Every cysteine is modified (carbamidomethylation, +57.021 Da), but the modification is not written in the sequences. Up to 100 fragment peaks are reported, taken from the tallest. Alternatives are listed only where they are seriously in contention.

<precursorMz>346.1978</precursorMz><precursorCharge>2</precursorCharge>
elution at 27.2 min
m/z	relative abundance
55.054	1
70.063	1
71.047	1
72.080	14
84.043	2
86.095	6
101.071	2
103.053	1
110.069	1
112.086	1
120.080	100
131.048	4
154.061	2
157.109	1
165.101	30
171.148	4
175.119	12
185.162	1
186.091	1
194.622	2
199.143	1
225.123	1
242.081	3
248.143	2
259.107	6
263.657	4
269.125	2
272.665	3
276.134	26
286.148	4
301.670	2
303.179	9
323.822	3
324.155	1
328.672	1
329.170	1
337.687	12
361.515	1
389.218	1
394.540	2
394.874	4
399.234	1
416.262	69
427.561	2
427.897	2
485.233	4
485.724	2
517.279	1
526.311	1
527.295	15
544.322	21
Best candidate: AGFIAGR (low)
Observed mass: 690.381 Da
Explained peaks: 86.095 [imm(L/I)] | 101.071 [a2+] | 112.086 [imm(R-NH3)] | 120.080 [imm(F)] | 157.109 [y1-H2O+] | 175.119 [y1+] | 276.134 [b3+] | 286.148 [y3-NH3+] | 303.179 [y3+] | 337.687 [p-NH3++] | 389.218 [b4+] | 399.234 [y4-NH3+] | 416.262 [y4+] | 517.279 [b6+]

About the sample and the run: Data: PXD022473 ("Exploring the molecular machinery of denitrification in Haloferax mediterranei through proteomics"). The origin of the sample is Haloferax mediterranei ATCC 33500. The sample: strain: R-4 (ATCC 33500); material: membrane fraction (detergent micelles); genotype: wild type; treatment: anaerobic with 50 mM nitrate (denitrifying); time: 6 days anaerobic incubation; medium: 20% salt water with 0.5% yeast extract; extract: Triton X-100 solubilised membrane proteins; method: reversed-phase peptide LC, positive ESI QTOF, Auto MS/MS. Proteins were cut into peptides with trypsin. For these spectra the fragmentation method was CID.